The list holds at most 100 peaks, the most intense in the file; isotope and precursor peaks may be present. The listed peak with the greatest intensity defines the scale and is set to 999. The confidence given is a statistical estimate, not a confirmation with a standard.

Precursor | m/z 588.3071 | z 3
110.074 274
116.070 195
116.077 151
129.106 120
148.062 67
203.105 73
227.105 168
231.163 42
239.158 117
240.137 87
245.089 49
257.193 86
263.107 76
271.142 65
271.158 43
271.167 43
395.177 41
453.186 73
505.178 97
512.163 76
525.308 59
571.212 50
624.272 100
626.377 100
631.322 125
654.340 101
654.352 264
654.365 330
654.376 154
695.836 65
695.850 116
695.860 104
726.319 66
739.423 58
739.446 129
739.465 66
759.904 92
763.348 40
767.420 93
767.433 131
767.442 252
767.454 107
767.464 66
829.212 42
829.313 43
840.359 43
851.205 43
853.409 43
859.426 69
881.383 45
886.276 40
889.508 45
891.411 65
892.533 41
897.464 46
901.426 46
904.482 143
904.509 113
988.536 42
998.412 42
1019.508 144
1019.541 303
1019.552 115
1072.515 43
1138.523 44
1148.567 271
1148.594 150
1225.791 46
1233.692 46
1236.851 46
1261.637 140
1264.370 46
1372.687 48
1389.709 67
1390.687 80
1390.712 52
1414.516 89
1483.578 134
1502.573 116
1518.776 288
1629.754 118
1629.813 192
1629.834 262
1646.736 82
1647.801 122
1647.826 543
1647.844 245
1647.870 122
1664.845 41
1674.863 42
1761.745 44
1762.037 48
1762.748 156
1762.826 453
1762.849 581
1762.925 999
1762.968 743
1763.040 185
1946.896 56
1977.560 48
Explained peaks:
y1+ 116.070
b5+ 525.308
b6+ 654.352
b7+ 767.442
b8+ 904.509
b9+ 1019.541
b10+ 1148.567
b11+ 1261.637
b11++ 631.322
b12+ 1390.687
b12++ 695.850
b13+ 1518.776
b13++ 759.904
b14+ 1647.826
y2-H2O+ 227.105
b12-H2O+ 1372.687
b14-H2O+ 1629.813
a7+ 739.446
immonium H 110.074
Peptide: RPSLAELHDELEKEP 0.99
Modifications: none
Formula: C76H123N21O27
Calculated mass: 1761.8897 Da
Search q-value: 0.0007
Taxon: Homo sapiens
Observed mass: 1761.899 Da
Stretches of unproven order: R1-A5

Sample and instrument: Sample organism: Homo sapiens. Experimental condition: run type: fraction series; strain: IHW09084; material: HLA-homozygous B lymphoblastoid cells; medium: RPMI with 15% fetal bovine serum and sodium pyruvate; extract: HLA-DQ-bound peptides (SPVL3 antibody affinity eluate); fraction: RP-HPLC fraction 21. Take into account that no protease digestion was applied to these peptides. Tandem mass spectra were obtained on TripleTOF 5600.